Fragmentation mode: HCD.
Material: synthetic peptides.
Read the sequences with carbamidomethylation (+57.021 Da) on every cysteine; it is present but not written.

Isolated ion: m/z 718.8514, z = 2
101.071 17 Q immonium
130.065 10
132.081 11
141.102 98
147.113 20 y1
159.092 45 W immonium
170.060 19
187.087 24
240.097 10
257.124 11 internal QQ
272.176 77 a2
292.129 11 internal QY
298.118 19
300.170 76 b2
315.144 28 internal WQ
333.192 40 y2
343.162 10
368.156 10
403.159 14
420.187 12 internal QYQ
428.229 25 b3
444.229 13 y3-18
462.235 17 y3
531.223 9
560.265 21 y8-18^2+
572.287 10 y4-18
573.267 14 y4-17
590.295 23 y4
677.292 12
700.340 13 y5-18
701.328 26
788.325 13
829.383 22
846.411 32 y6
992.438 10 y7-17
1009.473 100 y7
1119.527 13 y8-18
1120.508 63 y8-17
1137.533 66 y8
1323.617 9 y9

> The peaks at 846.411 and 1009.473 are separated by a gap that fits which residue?
The distance between the peaks is 163.062, which fits the residue mass of tyrosine (Y), 163.063.

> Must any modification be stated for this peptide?
The answer is no.

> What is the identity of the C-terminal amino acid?
K (lysine).

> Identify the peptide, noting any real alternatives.
- IWQYQQQEWK - very high

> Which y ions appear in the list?
y1, y2, y3, y4, y6, y7, y8 and y9.

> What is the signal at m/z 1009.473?
You are looking at y7 at m/z 1009.473, which corresponds to the last 7 residues (YQQQEWK), charge 1+.